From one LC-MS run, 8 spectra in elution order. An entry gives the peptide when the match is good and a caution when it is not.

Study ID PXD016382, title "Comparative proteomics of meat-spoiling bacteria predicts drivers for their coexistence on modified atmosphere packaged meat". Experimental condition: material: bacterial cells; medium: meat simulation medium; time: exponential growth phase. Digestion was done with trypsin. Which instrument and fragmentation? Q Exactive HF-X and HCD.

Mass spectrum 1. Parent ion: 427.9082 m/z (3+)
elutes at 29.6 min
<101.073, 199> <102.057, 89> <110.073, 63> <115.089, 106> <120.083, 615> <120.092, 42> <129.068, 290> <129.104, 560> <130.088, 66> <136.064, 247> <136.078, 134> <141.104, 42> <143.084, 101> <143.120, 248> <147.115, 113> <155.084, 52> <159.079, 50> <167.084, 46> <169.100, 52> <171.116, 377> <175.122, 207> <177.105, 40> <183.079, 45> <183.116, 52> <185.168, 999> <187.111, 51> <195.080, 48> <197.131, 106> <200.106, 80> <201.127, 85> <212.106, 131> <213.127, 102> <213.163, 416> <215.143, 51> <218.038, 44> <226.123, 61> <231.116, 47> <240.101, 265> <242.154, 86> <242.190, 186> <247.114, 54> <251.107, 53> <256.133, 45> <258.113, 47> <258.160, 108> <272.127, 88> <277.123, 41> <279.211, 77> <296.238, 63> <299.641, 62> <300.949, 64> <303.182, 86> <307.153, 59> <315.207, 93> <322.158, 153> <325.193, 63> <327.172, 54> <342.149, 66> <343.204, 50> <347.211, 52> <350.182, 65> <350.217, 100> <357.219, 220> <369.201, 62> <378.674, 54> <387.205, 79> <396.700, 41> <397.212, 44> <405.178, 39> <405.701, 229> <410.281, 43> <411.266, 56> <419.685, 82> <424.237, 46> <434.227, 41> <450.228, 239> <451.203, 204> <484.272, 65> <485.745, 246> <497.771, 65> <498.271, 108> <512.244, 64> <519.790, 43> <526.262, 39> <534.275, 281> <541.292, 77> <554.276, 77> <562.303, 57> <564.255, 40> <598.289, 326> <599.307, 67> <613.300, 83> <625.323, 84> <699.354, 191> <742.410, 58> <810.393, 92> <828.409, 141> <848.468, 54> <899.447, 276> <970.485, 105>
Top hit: VIVAAT(fo)TGGHTAR (confidence 85%)
Fragment annotation: 185.168 a2; 213.163 b2; 899.447 y9; 485.745 y10^2; 450.228 y9^2; 405.701 y8-18^2; 175.122 y1; 828.409 y8; 970.485 y10; 810.393 y8-18; 272.127 internal AAT(fo); 242.154 internal VAA; 541.292 y5; 350.182 y7^2; 484.272 y4; 110.073 immonium H; 347.211 y3

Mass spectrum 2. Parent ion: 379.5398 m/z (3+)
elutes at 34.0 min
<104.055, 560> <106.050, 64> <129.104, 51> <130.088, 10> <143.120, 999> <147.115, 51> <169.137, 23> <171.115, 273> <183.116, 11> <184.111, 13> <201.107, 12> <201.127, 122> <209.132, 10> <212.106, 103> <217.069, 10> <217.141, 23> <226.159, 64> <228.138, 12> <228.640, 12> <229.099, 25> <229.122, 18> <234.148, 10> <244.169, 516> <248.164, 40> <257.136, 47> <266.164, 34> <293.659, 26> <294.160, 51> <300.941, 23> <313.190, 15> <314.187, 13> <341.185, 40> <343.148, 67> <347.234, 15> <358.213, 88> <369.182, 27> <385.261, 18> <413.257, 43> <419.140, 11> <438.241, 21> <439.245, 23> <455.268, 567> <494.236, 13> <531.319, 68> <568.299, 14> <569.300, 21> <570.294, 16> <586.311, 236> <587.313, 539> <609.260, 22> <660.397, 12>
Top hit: KAGGVLDMDTK via the M+2 peak (confidence 80%)
Fragment annotation: 104.055 immonium M; 129.104 y1-18; 147.115 y1; 413.257 b5; 248.164 y2; 609.260 y5; 385.261 a5; 314.187 b4; 494.236 y4; 183.116 b2-17; 130.088 y1-17

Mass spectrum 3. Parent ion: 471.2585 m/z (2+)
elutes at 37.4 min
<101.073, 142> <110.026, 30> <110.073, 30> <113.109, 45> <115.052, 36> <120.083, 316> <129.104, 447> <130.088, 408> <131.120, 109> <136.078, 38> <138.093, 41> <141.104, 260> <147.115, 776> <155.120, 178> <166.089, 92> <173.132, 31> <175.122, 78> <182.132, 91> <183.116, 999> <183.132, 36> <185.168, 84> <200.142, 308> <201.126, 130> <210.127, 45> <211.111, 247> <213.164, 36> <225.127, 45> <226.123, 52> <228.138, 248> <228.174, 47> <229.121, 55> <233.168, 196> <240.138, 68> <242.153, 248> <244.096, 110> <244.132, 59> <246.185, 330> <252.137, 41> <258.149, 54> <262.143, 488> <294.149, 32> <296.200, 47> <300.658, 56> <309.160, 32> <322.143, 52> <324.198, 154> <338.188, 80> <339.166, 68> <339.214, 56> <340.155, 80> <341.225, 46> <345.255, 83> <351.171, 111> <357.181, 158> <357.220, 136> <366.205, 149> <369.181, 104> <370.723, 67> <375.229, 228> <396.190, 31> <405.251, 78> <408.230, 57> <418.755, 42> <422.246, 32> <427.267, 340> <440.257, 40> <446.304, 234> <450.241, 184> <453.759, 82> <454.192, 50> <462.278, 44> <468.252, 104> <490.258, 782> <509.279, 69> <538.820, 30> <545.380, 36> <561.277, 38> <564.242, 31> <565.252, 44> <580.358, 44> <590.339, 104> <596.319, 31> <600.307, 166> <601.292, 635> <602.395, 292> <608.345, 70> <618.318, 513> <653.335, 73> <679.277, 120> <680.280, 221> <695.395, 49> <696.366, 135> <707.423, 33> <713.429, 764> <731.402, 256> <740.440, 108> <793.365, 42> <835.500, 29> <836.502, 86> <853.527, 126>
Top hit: (pyro)-EVLQDIDK (confidence 75%)
Fragment annotation: 183.116 a2; 490.258 y4; 147.115 y1; 601.292 y5-17; 618.318 y5; 262.143 y2; 129.104 y1-18; 130.088 y1-17; 731.402 y6; 242.153 internal LQ; 211.111 b2; 375.229 y3; 600.307 y5-18; 357.181 internal LQD; 324.198 b3; 366.205 y6^2; 101.073 immonium Q; 357.220 y3-18; 201.126 internal DI-28; 244.096 internal QD; 185.168 internal VL-28; 244.132 y2-18; 300.658 y5-18^2; 229.121 internal DI; 296.200 a3; 341.225 internal VLQ; 213.164 internal VL

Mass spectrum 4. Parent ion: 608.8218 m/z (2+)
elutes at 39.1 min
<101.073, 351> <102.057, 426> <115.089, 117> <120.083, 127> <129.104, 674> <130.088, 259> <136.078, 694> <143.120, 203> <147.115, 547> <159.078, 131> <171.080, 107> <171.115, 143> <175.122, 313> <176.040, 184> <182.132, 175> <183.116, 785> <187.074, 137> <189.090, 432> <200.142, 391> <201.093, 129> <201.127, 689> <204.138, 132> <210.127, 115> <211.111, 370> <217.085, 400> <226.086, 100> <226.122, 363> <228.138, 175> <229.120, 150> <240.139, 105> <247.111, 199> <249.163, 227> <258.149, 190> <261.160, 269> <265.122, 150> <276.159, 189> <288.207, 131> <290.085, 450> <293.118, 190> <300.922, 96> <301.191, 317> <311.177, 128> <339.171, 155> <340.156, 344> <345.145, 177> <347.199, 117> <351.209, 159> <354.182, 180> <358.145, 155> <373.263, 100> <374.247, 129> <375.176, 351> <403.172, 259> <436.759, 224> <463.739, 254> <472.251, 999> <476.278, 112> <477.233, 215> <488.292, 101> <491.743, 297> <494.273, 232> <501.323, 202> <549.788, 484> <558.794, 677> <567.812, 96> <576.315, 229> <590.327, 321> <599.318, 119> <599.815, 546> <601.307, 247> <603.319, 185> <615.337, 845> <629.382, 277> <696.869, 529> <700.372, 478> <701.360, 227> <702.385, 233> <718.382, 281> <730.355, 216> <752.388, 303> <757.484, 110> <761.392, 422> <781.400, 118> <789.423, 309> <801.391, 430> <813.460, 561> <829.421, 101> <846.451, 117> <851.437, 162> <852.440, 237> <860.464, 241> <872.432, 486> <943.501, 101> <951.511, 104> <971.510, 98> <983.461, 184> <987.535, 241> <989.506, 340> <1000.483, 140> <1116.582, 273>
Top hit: QVEASVN(deam)DVVR (confidence 98%)
Fragment annotation: 599.815 parent-18^2; 102.057 immonium E; 200.142 a2; 211.111 b2-17; 101.073 a1; 340.156 b3-17; 989.506 y9; 175.122 y1; 789.423 y7; 860.464 y8; 702.385 y6; 603.319 y5; 228.138 b2; 339.171 b3-18; 210.127 b2-18; 488.292 y4; 373.263 y3

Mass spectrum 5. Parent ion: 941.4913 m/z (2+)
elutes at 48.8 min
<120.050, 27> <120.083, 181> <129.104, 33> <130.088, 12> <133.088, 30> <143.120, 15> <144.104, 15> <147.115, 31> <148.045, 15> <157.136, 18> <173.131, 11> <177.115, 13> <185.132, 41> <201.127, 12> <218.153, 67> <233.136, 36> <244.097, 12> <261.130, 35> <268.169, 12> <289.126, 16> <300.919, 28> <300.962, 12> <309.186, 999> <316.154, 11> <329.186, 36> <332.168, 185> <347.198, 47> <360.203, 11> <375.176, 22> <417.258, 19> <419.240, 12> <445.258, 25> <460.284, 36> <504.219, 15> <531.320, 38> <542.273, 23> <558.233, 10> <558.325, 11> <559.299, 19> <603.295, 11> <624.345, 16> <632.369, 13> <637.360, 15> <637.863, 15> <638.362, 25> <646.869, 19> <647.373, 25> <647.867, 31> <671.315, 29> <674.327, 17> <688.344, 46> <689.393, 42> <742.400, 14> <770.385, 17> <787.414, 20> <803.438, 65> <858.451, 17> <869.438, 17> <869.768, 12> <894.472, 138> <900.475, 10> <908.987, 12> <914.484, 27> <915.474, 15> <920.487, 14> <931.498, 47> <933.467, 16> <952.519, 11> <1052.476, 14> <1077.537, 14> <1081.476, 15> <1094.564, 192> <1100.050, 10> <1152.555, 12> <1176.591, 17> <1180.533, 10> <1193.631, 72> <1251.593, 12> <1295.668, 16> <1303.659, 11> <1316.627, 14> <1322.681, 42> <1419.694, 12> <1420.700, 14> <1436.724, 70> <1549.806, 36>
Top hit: ALM(ox)INEVYQNGTALEAK via the M+1 peak (confidence 99%)
Fragment annotation: 1094.564 y10; 332.168 b3; 1193.631 y11; 1436.724 y13; 218.153 y2; 803.438 y8; 347.198 y3; 931.498 y9; 688.344 b6; 689.393 y7; 1322.681 y12; 185.132 b2; 531.320 y5; 329.186 y3-18; 460.284 y4; 1549.806 y14; 129.104 y1-18; 147.115 y1; 671.315 b6-17; 445.258 b4; 542.273 b5-17; 375.176 internal M(ox)IN; 787.414 b7; 559.299 b5; 417.258 a4; 157.136 a2; 770.385 b7-17; 624.345 b6-64; 504.219 internal M(ox)INE; 1420.700 y13-17 iso1; 1077.537 y10-17; 632.369 y6; 201.127 y2-17; 268.169 b3-64; 908.987 parent-64^2; 130.088 y1-17; 1419.694 y13-17

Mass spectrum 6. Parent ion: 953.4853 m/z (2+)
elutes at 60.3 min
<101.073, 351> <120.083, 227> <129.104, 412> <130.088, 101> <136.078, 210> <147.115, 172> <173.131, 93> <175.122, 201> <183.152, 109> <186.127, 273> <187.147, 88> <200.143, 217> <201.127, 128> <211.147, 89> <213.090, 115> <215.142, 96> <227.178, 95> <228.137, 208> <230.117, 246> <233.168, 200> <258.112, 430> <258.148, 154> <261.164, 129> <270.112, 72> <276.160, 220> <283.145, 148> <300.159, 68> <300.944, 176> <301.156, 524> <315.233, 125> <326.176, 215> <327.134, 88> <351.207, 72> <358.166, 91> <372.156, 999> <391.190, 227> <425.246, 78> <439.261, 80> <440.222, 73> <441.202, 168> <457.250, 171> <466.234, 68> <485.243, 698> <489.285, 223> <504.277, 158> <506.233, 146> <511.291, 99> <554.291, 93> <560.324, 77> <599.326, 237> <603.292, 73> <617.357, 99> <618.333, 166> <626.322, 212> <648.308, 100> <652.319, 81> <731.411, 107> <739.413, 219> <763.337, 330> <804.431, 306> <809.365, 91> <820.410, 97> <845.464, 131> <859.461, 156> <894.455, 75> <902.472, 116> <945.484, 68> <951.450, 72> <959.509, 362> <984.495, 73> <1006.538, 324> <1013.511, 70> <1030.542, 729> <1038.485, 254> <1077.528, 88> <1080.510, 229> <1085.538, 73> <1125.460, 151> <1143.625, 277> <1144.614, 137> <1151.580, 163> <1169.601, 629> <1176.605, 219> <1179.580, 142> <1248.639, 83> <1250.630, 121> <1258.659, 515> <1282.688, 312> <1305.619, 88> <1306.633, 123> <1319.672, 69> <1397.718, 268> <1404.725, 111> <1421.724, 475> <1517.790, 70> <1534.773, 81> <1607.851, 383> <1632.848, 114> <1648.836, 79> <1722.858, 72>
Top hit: (cam)-AENLYDIANNLESNLR (confidence 75%)
Fragment annotation: 372.156 b3; 1030.542 y9; 485.243 b4; 1258.659 y11; 1421.724 y12; 258.112 b2; 959.509 y8; 101.073 a1; 763.337 b6; 1143.625 y10; 230.117 a2; 489.285 y4; 136.078 immonium Y; 175.122 y1; 457.250 a4; 618.333 y5; 506.233 internal NLYD; 845.464 y7; 731.411 y6; 648.308 b5; 1013.511 y9-17; 1517.790 y13-17; 300.159 internal DIA

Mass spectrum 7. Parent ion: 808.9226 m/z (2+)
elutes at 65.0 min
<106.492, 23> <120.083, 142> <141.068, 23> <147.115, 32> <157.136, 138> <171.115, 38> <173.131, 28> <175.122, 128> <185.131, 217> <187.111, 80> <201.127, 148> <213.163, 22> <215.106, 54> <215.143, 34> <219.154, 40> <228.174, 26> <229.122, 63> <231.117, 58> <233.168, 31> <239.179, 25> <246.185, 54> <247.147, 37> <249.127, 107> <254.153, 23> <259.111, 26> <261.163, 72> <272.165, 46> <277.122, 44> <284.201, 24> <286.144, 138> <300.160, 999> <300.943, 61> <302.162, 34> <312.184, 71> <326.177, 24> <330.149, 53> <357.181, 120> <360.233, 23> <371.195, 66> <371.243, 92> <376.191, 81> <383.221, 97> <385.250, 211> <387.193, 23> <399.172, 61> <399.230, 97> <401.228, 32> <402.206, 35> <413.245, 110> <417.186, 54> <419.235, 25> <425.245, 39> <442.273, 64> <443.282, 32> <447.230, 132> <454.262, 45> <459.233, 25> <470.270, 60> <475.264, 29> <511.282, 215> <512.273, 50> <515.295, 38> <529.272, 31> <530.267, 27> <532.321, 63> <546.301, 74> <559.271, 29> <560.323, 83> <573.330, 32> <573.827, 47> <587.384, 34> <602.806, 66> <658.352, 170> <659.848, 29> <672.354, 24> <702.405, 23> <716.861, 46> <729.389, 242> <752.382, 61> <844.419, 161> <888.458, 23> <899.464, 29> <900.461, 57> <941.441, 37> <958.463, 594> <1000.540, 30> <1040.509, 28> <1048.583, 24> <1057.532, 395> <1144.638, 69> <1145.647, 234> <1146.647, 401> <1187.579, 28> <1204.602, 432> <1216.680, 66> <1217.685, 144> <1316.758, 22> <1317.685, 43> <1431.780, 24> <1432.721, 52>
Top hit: LADIFVNDAFGAAHR (confidence 99%)
Fragment annotation: 300.160 b3; 958.463 y9; 1204.602 y11; 1057.532 y10; 729.389 y7; 185.131 b2; 511.282 y5; 385.250 a4; 658.352 y6; 844.419 y8; 201.127 internal DI-28; 120.083 immonium F; 157.136 a2; 447.230 internal ADIF; 175.122 y1; 413.245 b4; 383.221 y3; 376.191 internal DIF; 261.163 internal IF; 312.184 y2; 602.806 y11^2; 229.122 internal DI; 752.382 y14^2; 1432.721 y13; 716.861 y13^2; 272.165 a3; 454.262 y4; 1317.685 y12; 219.154 internal FV-28; 941.441 y9-17; 247.147 internal FV; 233.168 internal IF-28; 529.272 y10^2; 475.264 internal DIFV; 1040.509 y10-17; 1187.579 y11-17; 360.233 internal IFV; 888.458 b8

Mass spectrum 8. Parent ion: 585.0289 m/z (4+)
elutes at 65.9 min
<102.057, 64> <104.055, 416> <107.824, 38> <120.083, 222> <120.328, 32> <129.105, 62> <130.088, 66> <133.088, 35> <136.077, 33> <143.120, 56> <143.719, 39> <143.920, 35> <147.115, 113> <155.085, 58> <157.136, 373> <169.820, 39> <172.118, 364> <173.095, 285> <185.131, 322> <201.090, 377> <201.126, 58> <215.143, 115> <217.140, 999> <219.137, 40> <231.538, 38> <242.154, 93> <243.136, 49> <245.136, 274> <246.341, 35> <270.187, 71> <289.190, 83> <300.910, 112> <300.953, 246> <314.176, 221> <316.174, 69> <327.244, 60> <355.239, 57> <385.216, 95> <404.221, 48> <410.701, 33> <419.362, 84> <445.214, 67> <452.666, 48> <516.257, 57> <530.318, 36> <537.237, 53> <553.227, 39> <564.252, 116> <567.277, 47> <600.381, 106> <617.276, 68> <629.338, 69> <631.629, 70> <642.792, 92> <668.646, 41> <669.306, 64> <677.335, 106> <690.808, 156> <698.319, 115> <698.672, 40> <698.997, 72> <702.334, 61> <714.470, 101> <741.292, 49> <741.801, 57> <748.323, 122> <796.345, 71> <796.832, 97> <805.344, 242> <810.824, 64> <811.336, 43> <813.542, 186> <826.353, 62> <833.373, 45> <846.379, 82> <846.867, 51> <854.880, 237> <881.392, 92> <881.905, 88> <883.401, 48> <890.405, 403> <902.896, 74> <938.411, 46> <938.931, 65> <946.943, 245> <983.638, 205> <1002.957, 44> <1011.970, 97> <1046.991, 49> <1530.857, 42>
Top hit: unknown